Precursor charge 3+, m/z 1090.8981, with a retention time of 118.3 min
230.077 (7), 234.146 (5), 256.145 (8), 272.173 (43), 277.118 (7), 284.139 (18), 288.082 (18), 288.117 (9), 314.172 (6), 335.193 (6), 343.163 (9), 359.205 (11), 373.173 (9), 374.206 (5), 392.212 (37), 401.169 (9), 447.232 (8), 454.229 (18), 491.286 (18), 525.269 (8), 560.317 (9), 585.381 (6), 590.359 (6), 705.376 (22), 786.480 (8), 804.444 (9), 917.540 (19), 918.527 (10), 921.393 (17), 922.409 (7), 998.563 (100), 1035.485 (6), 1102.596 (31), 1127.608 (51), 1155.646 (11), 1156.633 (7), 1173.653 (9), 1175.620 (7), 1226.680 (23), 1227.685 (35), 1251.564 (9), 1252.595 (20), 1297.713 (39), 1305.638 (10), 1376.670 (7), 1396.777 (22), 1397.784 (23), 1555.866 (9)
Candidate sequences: {"DDGIVDIGLHSEPNLEAVVAVEPDLIISGQR": "90%"}
Modified residues: none
Molecular formula: C142H232N38O50
Monoisotopic mass: 3269.6780 Da
Precursor error: -1.7 ppm
Intensity explained: 46%
Bond coverage: 11 of 30
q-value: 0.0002
Observed mass: 3269.672 Da
Order taken from the database: D1-G3, V5-E12, P13-V18, P23-D24, S28-R31
Peak annotations: 288.082 [b3], 314.172 [LEA internal], 373.173 [a4], 401.169 [b4], 447.232 [y4], 454.229 [EPNL internal], 525.269 [PNLEA internal], 560.317 [y5], 786.480 [y7], 998.563 [y9], 1127.608 [y10], 1226.680 [y11], 1251.564 [b12], 1297.713 [y12], 1396.777 [y13], 1397.784 [y13 iso1]

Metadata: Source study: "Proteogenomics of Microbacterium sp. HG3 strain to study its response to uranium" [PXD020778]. Sample from Microbacterium sp. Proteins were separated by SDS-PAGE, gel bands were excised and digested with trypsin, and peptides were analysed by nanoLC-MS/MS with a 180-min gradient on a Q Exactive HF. Sample details: strain: HG3. Proteins were digested with trypsin. Measurements were performed with Q Exactive HF as the instrument.